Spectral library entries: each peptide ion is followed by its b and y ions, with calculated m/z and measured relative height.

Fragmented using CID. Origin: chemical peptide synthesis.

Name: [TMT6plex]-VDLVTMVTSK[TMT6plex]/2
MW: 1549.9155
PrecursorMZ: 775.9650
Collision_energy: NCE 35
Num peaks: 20
329.239 19 b1
376.276 24 y1
444.266 100 b2
448.260 1 y6^2+
463.308 26 y2
557.350 52 b3
564.355 58 y3
611.849 1 y9^2+
656.418 63 b4
663.424 42 y4
757.466 34 b5
794.464 29 y5
888.506 29 b6
895.512 83 y6
987.575 38 b7
994.580 36 y7
1088.622 12 b8
1107.665 73 y8
1175.654 5 b9
1222.691 36 y9

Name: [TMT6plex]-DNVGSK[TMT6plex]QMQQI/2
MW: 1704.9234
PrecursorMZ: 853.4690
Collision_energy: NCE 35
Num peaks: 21
345.197 20 b1
388.219 1 y3
459.240 15 b2
530.314 25 b6^2+
558.308 13 b3
594.343 29 b7^2+
615.330 7 b4
647.318 1 y5
659.863 21 b8^2+
702.362 7 b5
723.892 100 b9^2+
787.922 77 b10^2+
1004.576 7 y6
1059.620 7 b6
1091.608 7 y7
1148.630 30 y8
1187.678 8 b7
1247.698 7 y9
1318.719 8 b8
1361.741 22 y10
1446.777 4 b9

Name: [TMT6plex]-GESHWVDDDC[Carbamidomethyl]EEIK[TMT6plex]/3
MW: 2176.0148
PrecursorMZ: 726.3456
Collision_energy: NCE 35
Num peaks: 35
287.192 1 b1
320.666 9 b4^2+
376.276 47 y1
413.706 36 b5^2+
416.234 8 b2
454.241 2 y5^2+
463.240 24 b6^2+
489.360 38 y2
503.266 7 b3
520.754 24 b7^2+
569.268 1 y7^2+
578.267 35 b8^2+
618.402 35 y3
626.782 6 y8^2+
635.781 51 b9^2+
640.325 47 b4
676.316 5 y9^2+
715.796 21 b10^2+
747.445 23 y4
769.356 11 y10^2+
780.317 38 b11^2+
826.405 9 b5
844.838 100 b12^2+
881.401 7 y12^2+
901.380 47 b13^2+
907.476 26 y5
925.473 8 b6
1022.503 16 y6
1040.500 4 b7
1137.530 12 y7
1155.527 4 b8
1252.557 26 y8
1270.554 5 b9
1351.625 8 y9
1537.704 1 y10

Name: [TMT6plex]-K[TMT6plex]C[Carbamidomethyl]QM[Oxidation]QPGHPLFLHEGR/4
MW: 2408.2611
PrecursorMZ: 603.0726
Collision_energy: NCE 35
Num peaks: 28
232.140 4 y2
361.183 2 y3
379.701 2 y6^2+
436.243 2 y7^2+
438.262 1 b3^2+
481.253 11 b8^3+
484.769 19 y8^2+
498.242 7 y4
511.780 1 b4^2+
513.604 3 b9^3+
551.299 13 b10^3+
553.299 2 y9^2+
554.944 2 y14^3+
575.809 6 b5^2+
581.809 5 y10^2+
587.428 100 b1
611.326 5 y5
638.016 3 b12^3+
652.846 13 b7^2+
683.702 2 b13^3+
721.376 34 b8^2+
726.717 11 b14^3+
745.724 1 b15^3+
758.394 16 y6
826.444 2 b10^2+
871.478 3 y7
956.521 1 b12^2+
968.531 10 y8

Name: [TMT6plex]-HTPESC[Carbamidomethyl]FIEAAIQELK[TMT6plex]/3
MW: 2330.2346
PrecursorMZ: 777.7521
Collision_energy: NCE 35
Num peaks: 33
245.184 2 y2^2+
373.734 2 y4^2+
376.276 46 y1
430.276 2 y5^2+
468.277 1 b2
471.221 3 b6^2+
489.360 42 y2
544.755 8 b7^2+
601.297 11 b8^2+
618.402 35 y3
622.377 1 y9^2+
665.819 13 b9^2+
694.372 3 b4
695.911 2 y10^2+
701.337 43 b10^2+
736.856 63 b11^2+
746.461 53 y4
793.398 14 b12^2+
857.427 53 b13^2+
859.545 18 y5
921.948 39 b14^2+
930.582 8 y6
932.490 1 y14^2+
941.435 1 b6
978.490 100 b15^2+
1001.619 4 y7
1088.503 5 b7
1130.662 2 y8
1201.587 2 b8
1330.630 1 b9
1401.667 3 b10
1472.704 2 b11
1585.788 2 b12

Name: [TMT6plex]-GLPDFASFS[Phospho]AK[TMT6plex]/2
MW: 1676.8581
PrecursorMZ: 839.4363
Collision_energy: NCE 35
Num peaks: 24
287.192 10 b1
376.276 51 y1
400.276 54 b2
424.709 2 y5^2+
447.313 55 y2
460.228 5 y6^2+
497.328 3 b3
533.762 2 y7^2+
612.355 100 b4
614.311 8 y3
639.802 4 y9^2+
696.344 7 y10^2+
759.424 30 b5
761.380 36 y4
830.461 75 b6
917.493 13 b7
919.449 4 y6
1064.561 11 b8
1066.517 43 y7
1181.544 28 y8
1231.560 4 b9
1278.597 32 y9
1302.597 21 b10
1391.681 1 y10

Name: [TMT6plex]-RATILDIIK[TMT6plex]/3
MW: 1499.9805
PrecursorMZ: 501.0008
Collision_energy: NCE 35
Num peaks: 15
229.158 1 b2^2+
336.224 2 b4^2+
359.239 1 y4^2+
376.276 15 y1
392.766 7 b5^2+
450.279 100 b6^2+
489.360 16 y2
506.821 5 b7^2+
563.363 8 b8^2+
602.444 25 y3
671.440 4 b4
717.471 5 y4
784.524 1 b5
899.551 2 b6
1012.635 1 b7